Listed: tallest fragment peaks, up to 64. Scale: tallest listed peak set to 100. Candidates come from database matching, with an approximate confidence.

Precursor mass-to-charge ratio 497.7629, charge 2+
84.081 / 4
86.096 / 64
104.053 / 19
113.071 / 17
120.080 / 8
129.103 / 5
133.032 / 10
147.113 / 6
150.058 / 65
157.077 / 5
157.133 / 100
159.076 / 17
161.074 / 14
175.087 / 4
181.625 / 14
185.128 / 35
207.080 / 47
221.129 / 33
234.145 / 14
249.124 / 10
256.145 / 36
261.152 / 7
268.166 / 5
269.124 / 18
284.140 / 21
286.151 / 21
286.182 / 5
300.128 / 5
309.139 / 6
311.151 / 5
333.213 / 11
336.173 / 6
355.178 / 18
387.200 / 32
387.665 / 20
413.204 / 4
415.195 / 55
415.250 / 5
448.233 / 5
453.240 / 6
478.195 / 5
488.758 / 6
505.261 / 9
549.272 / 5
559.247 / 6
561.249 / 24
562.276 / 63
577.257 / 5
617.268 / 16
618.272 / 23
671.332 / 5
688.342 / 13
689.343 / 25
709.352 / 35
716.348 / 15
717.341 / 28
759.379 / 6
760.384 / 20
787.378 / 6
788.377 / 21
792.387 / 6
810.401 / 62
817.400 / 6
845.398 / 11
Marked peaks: y1 (147.113), y2 (234.145), y3 (333.213), y5 (505.261), y6 (562.276), y7 (709.352), y7^2 (355.178), y8 (810.401), b2 (185.128), y1-18 (129.103), y8-18 (792.387), y9-18^2 (453.240), b3-18 (268.166), a2 (157.133), precursor-18^2 (488.758), imm K-17 (84.081), imm L/I (86.096), imm F (120.080)
Hits:
* AITFGGDVSK | firm
Mods: none; Calculated mass: 993.5131 Da; Explained intensity: 38%; Bond coverage: 7 of 9; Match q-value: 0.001; Observed mass: 993.511 Da; Cleavage: one end was not made by the enzyme; Stretches of unproven order: A1-I2, G6-D7

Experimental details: The sample is from Arabidopsis thaliana. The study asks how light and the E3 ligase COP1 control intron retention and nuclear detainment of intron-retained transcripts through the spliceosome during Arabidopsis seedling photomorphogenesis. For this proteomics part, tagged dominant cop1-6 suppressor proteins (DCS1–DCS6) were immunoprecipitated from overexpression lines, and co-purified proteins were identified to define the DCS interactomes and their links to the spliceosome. Conditions of this sample: genotype: DCS1 overexpression (YFP tag); treatment: immunoprecipitation bait DCS1 (YFP tag). The proteins had been digested by trypsin. Mass spectrometer: Orbitrap Fusion. Fragmentation method: HCD.